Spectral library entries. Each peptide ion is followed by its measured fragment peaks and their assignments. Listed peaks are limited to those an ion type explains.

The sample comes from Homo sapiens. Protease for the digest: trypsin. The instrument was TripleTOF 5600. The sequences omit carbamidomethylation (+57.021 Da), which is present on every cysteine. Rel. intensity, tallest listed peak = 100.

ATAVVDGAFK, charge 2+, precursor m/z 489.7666
120.081	2 Imm-F
129.102	2 y(1)-H2O
143.117	5 internal-AV-CO
145.098	15 a(2)
147.114	3 y(1)
155.082	12 b(2)-H2O
171.112	4 internal-AV
173.092	16 b(2)
215.102	1 internal-VD
226.120	31 b(3)-H2O
244.130	11 b(3)
254.151	1 internal-TAV-H2O
272.125	4 internal-VDG
272.162	3 internal-TAV
276.171	2 y(2)-H2O
294.183	16 y(2)
315.203	9 a(4)
325.192	2 b(4)-H2O
343.200	8 b(4)
365.217	4 y(3)
368.210	1 y(7)^2
403.727	2 y(8)^2
422.244	25 y(4)
454.254	2 y(9)^2
480.767	7 prec-H2O^2
537.269	38 y(5)
636.339	100 y(6)
735.407	66 y(7)
806.444	90 y(8)
907.497	3 y(9)
ID confidence: 0.99

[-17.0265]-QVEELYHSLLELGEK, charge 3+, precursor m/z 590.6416
211.106	64 b(2)
276.158	17 y(2)
333.174	37 y(3)
340.149	32 b(3)
446.257	56 y(4)
469.192	32 b(4)
504.289	30 y(9)-H2O^2
513.291	48 y(9)^2
575.307	100 y(5)
585.817	28 y(10)-H2O^2
670.385	20 y(6)-H2O
688.381	24 y(6)
706.886	29 y(12)-H2O^2
707.364	21 y(12)-NH3^2
771.900	31 y(13)-NH3^2
801.487	62 y(7)
1064.515	16 b(9)-H2O
ID confidence: 0.99

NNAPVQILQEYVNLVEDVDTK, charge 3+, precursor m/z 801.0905
86.097	47 Imm-L/I
136.077	31 Imm-Y
229.095	93 b(2)
248.159	38 y(2)
300.135	76 b(3)
363.185	38 y(3)
577.278	31 y(5)
706.328	100 y(6)
737.388	61 b(7)
805.382	46 y(7)
1032.505	40 y(9)
1294.665	40 y(11)
1423.717	31 y(12)
ID confidence: 0.99

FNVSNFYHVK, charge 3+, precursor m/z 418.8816
120.081	100 Imm-F
136.074	17 Imm-Y
234.120	15 a(2)
245.088	25 b(2)-NH3
262.114	37 b(2)
383.239	68 y(3)
404.210	15 y(6)^2
413.204	20 prec-NH3^3
439.214	17 y(7)-NH3^2
447.725	32 y(7)^2
448.211	39 b(4)
497.264	74 y(8)^2
545.761	17 b(9)-H2O^2
554.281	15 y(9)^2
693.373	31 y(5)
807.412	31 y(6)
894.461	24 y(7)
ID confidence: 0.99